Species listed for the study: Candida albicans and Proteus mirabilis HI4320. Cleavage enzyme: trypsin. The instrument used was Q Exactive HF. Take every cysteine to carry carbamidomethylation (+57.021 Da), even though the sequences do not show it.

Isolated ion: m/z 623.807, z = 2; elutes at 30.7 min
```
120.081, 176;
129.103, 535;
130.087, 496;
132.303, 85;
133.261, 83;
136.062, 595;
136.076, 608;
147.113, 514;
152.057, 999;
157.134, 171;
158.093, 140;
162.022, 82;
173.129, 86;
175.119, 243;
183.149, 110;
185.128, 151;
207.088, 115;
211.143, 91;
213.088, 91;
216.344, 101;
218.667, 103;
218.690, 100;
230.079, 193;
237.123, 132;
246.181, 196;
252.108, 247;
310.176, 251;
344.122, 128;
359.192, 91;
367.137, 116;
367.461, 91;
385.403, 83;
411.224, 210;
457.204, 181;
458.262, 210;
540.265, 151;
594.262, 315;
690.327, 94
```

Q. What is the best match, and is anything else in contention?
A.
1. HNDNLIETYK (0.99)

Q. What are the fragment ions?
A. immonium Y = 136.076, y1-H2O+ = 129.103, y1+ = 147.113, y1-NH3+ = 130.087, b5+ = 594.262, y2+ = 310.176, b2+ = 252.108, y3+ = 411.224, internal-NDNL = 457.204, y4+ = 540.265, internal-NDN = 344.122, b3+ = 367.137, b6-NH3+ = 690.327

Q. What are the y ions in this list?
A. y1, y2, y3 and y4.

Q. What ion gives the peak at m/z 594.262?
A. At m/z 594.262 the ion is b5+, which denotes the first 5 residues (HNDNL), charge 1+.